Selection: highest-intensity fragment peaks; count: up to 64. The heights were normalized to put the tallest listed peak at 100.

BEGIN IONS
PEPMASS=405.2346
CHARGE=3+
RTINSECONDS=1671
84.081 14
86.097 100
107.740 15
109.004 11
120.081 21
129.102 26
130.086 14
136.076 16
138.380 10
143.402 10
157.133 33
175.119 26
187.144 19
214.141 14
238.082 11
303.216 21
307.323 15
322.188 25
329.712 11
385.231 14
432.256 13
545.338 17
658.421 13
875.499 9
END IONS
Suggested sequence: NQAIEIIEKR
Est. probability: 98%
Modified residues: none; Calculated monoisotopic mass: 1212.6826 Da; Share of listed intensity explained: 48%; Cleavages seen: 5 of 9; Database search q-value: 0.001; Protein match: Phospho-2-dehydro-3-deoxyheptonate aldolase (ASPBRDRAFT_137439, A0A1L9U532); Location: 46-55; Neutral mass: 1212.682 Da; Stretches of unproven order: N1-E5
Fragment annotation:
m/z 175.119: y1
m/z 303.216: y2
m/z 432.256: y3
m/z 545.338: y4
m/z 658.421: y5
m/z 329.712: y5++
m/z 385.231: y6-H2O++
m/z 84.081: immonium K-NH3
m/z 86.097: immonium L/I

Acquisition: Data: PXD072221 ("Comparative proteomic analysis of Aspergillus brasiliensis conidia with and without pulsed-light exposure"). Species: Aspergillus brasiliensis CBS 101740. The sample: strain: CBS 101740; material: conidia; treatment: pulsed light; dose: 1.24 J/cm2. Protease: trypsin. Acquisition was done on Q Exactive HF.